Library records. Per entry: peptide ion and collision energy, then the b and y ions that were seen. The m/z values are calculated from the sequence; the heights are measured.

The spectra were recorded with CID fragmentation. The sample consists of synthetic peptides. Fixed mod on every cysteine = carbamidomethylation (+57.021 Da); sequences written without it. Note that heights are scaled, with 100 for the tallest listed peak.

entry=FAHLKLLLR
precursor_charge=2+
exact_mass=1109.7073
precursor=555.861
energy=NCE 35
m/z;I;assignment
175.119;6;y1
219.113;3;b2
257.689;16;y4++
288.203;6;y2
321.737;3;y5++
356.172;21;b3
401.287;7;y3
412.263;1;b7++
446.808;100;y7++
468.805;1;b8++
469.256;18;b4
482.327;15;y8++
514.371;21;y4
597.351;5;b5
642.466;41;y5
710.435;6;b6
755.550;27;y6
823.519;4;b7
892.609;5;y7
936.603;8;b8
963.646;3;y8

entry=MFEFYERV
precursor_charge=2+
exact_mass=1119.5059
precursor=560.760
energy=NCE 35
m/z;I;assignment
274.187;10;y2
279.116;44;b2
403.230;19;y3
408.159;32;b3
421.706;3;y6++
495.240;6;y7++
502.221;62;b7++
566.293;27;y4
713.362;65;y5
718.291;7;b5
842.404;100;y6
847.333;5;b6
989.473;15;y7
1003.434;3;b7

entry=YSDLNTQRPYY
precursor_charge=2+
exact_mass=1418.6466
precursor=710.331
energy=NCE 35
m/z;I;assignment
251.103;4;b2
345.145;8;y2
366.130;17;b3
414.206;1;y6++
442.197;67;y3
479.214;10;b4
489.736;2;b8++
527.769;4;y8++
538.262;7;b9++
585.283;3;y9++
593.257;14;b5
598.298;50;y4
619.794;79;b10++
628.799;5;y10++
694.304;10;b6
726.357;22;y5
822.363;9;b7
827.405;33;y6
941.448;45;y7
978.464;100;b8
1054.532;8;y8
1075.517;1;b9
1169.559;13;y9
1238.580;2;b10
1256.591;2;y10

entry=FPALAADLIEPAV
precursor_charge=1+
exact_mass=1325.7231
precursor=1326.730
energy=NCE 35
m/z;I;assignment
571.324;3;b6
641.387;1;y6
686.351;8;b7
799.435;12;b8
912.519;38;b9
1011.572;2;y10
1041.562;100;b10
1082.609;1;y11
1138.614;3;b11
1209.651;26;b12

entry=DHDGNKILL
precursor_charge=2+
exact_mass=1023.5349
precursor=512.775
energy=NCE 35
m/z;I;assignment
245.186;18;y2
253.093;23;b2
334.143;1;b6++
358.270;1;y3
368.120;8;b3
390.685;16;b7++
425.142;2;b4
447.227;100;b8++
455.261;22;y8++
486.365;2;y4
539.184;4;b5
657.429;10;y6
667.279;13;b6
772.456;24;y7
780.363;24;b7
893.448;6;b8